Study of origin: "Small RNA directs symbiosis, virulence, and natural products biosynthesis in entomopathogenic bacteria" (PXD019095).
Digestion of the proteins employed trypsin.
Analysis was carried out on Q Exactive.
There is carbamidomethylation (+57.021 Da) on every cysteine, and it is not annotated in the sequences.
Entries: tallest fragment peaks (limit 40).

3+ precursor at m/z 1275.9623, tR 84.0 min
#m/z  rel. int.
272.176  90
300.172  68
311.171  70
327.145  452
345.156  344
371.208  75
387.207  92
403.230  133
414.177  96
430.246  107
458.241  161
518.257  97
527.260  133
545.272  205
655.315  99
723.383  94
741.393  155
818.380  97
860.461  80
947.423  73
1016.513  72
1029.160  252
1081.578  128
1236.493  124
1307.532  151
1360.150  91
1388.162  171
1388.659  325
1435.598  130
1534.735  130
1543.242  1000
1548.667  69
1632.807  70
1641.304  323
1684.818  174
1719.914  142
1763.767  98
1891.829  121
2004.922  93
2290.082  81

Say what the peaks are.
403.23 → y3 +VER
518.26 → y4 +D
655.32 → y5 +H
818.38 → y6 +Y
947.42 → y7 +E
1236.49 → y9 +CE
1307.53 → y10 +A
1435.60 → y11 +Q
1548.67 → y12 +L
1763.77 → y14 +NT
1891.83 → y15 +Q
2004.92 → y16 +I
2290.08 → y19 +ATL
1388.16 → y24++
1543.24 → y28++
1641.30 → y30++ +PV
1684.82 → y31++ +S
345.16 → b3 +ASW
458.24 → b4 +I
545.27 → b5 +S
741.39 → b7 +PV
1534.74 → y28-NH3++
327.15 → b3-H2O
527.26 → b5-H2O
723.38 → b7-H2O
430.25 → a4
272.18 → WI-CO internal
300.17 → WI internal
311.17 → VPGG internal
387.21 → SWI internal
1388.66 → y24++ isotope

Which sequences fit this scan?
ASWISPVPGGVGPMTVATLIQNTLQACEEYHDVER
Certainty: very high
Other candidates: n/a

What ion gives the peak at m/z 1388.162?
m/z 1388.162 is assigned as y24++, that is, the last 24 residues (GPMTVATLIQNTLQACEEYHDVER), charge 2+.